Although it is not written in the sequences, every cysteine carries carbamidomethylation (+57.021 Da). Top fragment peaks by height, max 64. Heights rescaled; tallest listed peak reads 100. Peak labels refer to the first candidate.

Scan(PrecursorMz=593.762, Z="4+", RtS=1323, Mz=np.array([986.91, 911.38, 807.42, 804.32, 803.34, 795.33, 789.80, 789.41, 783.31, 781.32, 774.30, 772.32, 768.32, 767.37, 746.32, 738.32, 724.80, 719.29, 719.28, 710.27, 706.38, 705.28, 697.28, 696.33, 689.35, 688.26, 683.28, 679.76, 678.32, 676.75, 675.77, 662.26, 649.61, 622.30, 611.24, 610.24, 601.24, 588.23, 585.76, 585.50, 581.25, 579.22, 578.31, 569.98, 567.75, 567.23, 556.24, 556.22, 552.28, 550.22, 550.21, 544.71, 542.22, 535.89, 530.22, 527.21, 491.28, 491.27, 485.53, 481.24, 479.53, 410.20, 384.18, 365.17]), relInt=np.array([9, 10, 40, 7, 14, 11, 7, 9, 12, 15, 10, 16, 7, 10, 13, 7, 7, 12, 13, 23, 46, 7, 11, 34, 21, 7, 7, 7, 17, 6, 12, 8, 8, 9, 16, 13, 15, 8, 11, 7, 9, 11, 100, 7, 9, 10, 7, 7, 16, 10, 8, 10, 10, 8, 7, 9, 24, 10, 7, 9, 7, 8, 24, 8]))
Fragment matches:
mz,ion
491.28,y5+
578.31,y6+
706.38,y7+
807.42,y8+
746.32,y15++
803.34,y16++
384.18,b4+
481.24,b5+
552.28,b6+
696.33,b8+
767.37,b9+
689.35,y7-NH3+
789.41,y8-H2O+
678.32,b8-H2O+
410.20,int(PNTP)
Candidate: APNTPASGANGDGSMSQTQSGSTVK with a sodium ion in place of a proton (+21.982 Da) (unlocalised) [0.40] / another sequence or form [0.60]
Neutral mass: 2371.019 Da

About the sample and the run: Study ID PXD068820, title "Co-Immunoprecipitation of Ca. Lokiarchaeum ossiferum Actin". Species sampled: Candidatus Lokiarchaeum ossiferum. Sample conditions: material: formaldehyde-crosslinked cell lysate; treatment: IgG beads (control); extract: immunoprecipitation, on-bead digest. Digestion: trypsin. Analysis was carried out on timsTOF HT.